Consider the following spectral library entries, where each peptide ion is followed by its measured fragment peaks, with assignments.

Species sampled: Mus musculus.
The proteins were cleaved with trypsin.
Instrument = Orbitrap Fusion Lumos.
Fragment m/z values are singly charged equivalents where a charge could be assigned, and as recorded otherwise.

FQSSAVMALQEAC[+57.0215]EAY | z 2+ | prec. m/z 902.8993
-----
159.092=0.145
165.103=0.187
173.128=0.101
182.081=0.433 <y1>
199.072=0.234
200.139=0.287
201.086=0.110
215.139=0.109
216.097=0.193
228.098=0.109
228.135=0.229
232.074=0.175
242.150=0.130
253.118=0.185 <y2>
258.108=0.269
262.086=0.171
270.108=0.179
276.135=0.462 <b2>
290.081=0.617
302.152=0.126 <internal AVM>
329.147=0.301 <internal QEA>
343.108=0.309 <internal EAC[+57.0215]-H2O>
343.161=0.290
345.177=0.164 <internal SSAV>
361.118=1.000 <internal EAC[+57.0215]>
363.168=0.136 <b3>
371.194=0.137 <internal LQE>
381.141=0.127
431.261=0.162
432.150=0.104
442.229=0.435 <internal ALQE>
444.225=0.141 <internal MALQ>
456.215=0.194
468.242=0.127
472.150=0.164
476.219=0.140
513.266=0.112
521.230=0.171 <b5>
529.245=0.124
542.189=0.289 <y4>
547.253=0.207
573.268=0.117
592.308=0.130 <a6>
601.190=0.122
602.285=0.219 <b6-H2O>
620.302=0.256 <b6>
671.250=0.103
689.251=0.102
751.348=0.301 <b7>
777.375=0.104
802.332=0.130
804.367=0.254 <b8-H2O>
822.386=0.314 <b8>
870.332=0.100 <y7>
917.450=0.215 <b9-H2O>
932.473=0.108
935.469=0.104 <b9>
1063.544=0.188 <b10>
1119.586=0.472
1216.681=0.381
1248.616=0.357
1263.586=0.116 <b12>
1264.570=0.168
1361.693=0.309
-----
Certainty: very strong

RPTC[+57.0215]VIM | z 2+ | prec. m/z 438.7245
-----
104.053=0.050 <imm. M>
110.071=0.076
115.087=0.037
120.081=0.063
129.102=0.179
130.087=0.047
133.032=0.045
133.044=0.044 <imm. C(cam)>
136.076=0.137
143.082=0.034
145.061=0.036
147.113=0.113
150.058=0.170 <y1>
157.134=0.068
158.093=0.068
159.077=0.048
159.113=0.037
160.043=0.073
173.128=0.034
175.119=0.306
178.054=0.038
178.286=0.040
185.165=0.034
187.072=0.045
192.103=0.041
197.129=0.044
201.124=0.109
203.103=0.072
205.097=0.056
233.092=0.060
235.108=0.097
246.079=0.042
254.160=0.050 <b2>
260.198=0.037
263.142=0.065 <y2>
284.173=0.047
301.187=0.036
306.165=0.075
314.171=0.046
322.188=0.231
323.191=1.000
403.177=0.040
420.213=0.036
421.194=0.066
424.231=0.087
436.215=0.079
468.294=0.045
487.244=0.063 <a4>
515.240=0.330 <b4>
569.289=0.044
581.376=0.045
586.313=0.534 <a5>
598.318=0.036
614.307=0.374 <b5>
634.364=0.035
647.346=0.040
648.315=0.055
697.387=0.075
699.395=0.205 <a6>
727.390=0.087 <b6>
747.451=0.035
748.448=0.037
762.397=0.035
763.347=0.053
-----
Certainty: strong

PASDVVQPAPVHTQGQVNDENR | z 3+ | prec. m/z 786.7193
-----
169.097=0.137 <b2>
175.120=0.024 <y1>
178.053=0.154
204.135=0.038
210.025=0.054
228.134=0.049 <a3>
255.107=0.060
256.129=0.074 <b3>
260.041=0.027
273.118=0.026
282.146=0.023
289.162=0.054 <y2>
302.135=0.046 <internal SDV>
353.146=0.051 <b4-H2O>
365.219=0.022 <internal PAPV>
367.198=0.104
371.158=0.338 <b4>
401.206=0.023 <internal SDVV>
402.176=0.047
414.199=0.071
418.206=0.086 <y3>
424.220=0.028
442.230=0.144 <a5>
452.214=0.033 <b5-H2O>
470.225=0.184 <b5>
502.275=0.027 <internal PAPVH>
514.267=0.061
515.319=0.024
527.282=0.064
541.299=0.040 <a6>
569.294=0.122 <b6>
586.322=0.037
647.274=0.046 <y5>
697.351=0.092 <b7>
738.355=0.091 <y13-H2O^2>
746.342=0.043 <y6>
768.367=0.043
769.356=0.074
780.724=0.028
782.880=0.079 <y14^2>
823.389=0.025
865.443=0.025 <b9>
886.428=0.163 <y16-H2O^2>
931.423=0.162 <y8>
994.506=0.094 <y18^2>
1042.467=0.026
1052.014=0.048 <y19^2>
1059.481=0.134 <y9>
1096.535=0.074
1132.050=0.032
1160.530=0.310 <y10>
1279.571=0.062 <y11-H2O>
1297.588=0.361 <y11>
1493.710=0.747 <y13>
1564.738=0.027 <y14>
1643.786=0.116 <y15-H2O>
1661.787=0.132
1661.801=1.000 <y15>
1754.826=0.085
1772.834=0.596 <y16-NH3>
1888.926=0.292 <y17>
2172.029=0.076 <y20-H2O>
2189.044=0.162
2260.084=0.082
-----
Certainty: very strong

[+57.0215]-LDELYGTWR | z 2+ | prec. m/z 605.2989
-----
110.071=0.013
120.081=0.011
129.102=0.011
136.076=0.027 <imm. Y>
143.118=0.547 <a1>
157.134=0.011
158.092=0.015 <y1-NH3>
159.091=0.017 <imm. W>
173.128=0.016
175.119=0.084 <y1>
178.053=0.057
178.262=0.018
183.149=0.017
185.128=0.019
197.129=0.011
198.124=0.027
201.123=0.010
210.025=0.019
213.124=0.020
214.155=0.029
241.118=0.050
245.076=0.016 <internal DE>
257.077=0.011
258.145=0.066 <a2>
286.139=0.172 <b2>
344.172=0.027 <y2-NH3>
358.161=0.020 <internal DEL>
361.199=0.023 <y2>
370.161=0.061
415.183=0.133 <b3>
437.236=0.013
462.247=0.016 <y3>
482.260=0.012
483.247=0.015
502.244=0.017 <y4-NH3>
505.282=0.011
506.295=0.011
519.268=0.188 <y4>
528.265=0.023 <b4>
536.270=0.020
595.830=0.010
664.326=0.011 <y5-H2O>
665.306=0.022 <y5-NH3>
673.396=0.015
682.331=0.366 <y5>
795.414=0.245 <y6>
799.423=0.024
906.444=0.061 <y7-H2O>
912.509=0.013
924.456=0.391 <y7>
995.447=0.011
1006.548=0.018
1007.532=0.017
1021.474=0.023 <y8-H2O>
1034.542=0.026
1039.484=0.482 <y8>
1051.491=0.021
1052.548=0.011
1164.642=0.020
1191.636=0.014
1208.664=1.000
-----
Certainty: strong

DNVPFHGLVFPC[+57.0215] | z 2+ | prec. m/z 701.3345
-----
129.102=0.058
136.076=0.026
147.113=0.026
159.092=0.040
173.128=0.023
175.118=0.020
178.289=0.035
179.049=0.227 <y1>
187.145=0.019
199.181=0.022
200.139=0.021
201.123=0.033
211.145=0.030
212.103=0.034
213.050=0.020 <b2-NH3>
217.135=0.043 <internal PF-CO>
228.133=0.020
230.077=0.170 <b2>
245.129=0.036 <internal PF>
261.125=0.021
263.140=0.083
276.102=1.000 <y2>
289.188=0.040
314.147=0.038
329.145=0.021 <b3>
382.189=0.032 <internal PFH>
412.292=0.029
413.214=0.020
423.171=0.096 <y3>
439.214=0.040
484.255=0.023
487.797=0.022
516.315=0.033
524.300=0.038
552.296=0.065 <internal PFHGL>
554.310=0.040
587.835=0.028
590.339=0.024
623.369=0.027
646.864=0.032
651.362=0.125 <internal PFHGLV>
682.334=0.024 <a6>
703.878=0.019
710.326=0.067 <b6>
758.419=0.071
763.485=0.020
767.350=0.100 <b7>
770.438=0.042
798.430=0.122
845.443=0.043
852.442=0.060 <a8>
864.451=0.026
880.433=0.202 <b8>
932.479=0.126
951.500=0.059 <a9>
979.500=0.353 <b9>
1045.550=0.036
1046.571=0.054
1073.529=0.041 <y9>
1098.573=0.079 <a10>
1109.550=0.026 <b10-NH3>
1126.570=0.241 <b10>
1173.651=0.052
1400.770=0.466
-----
Certainty: very strong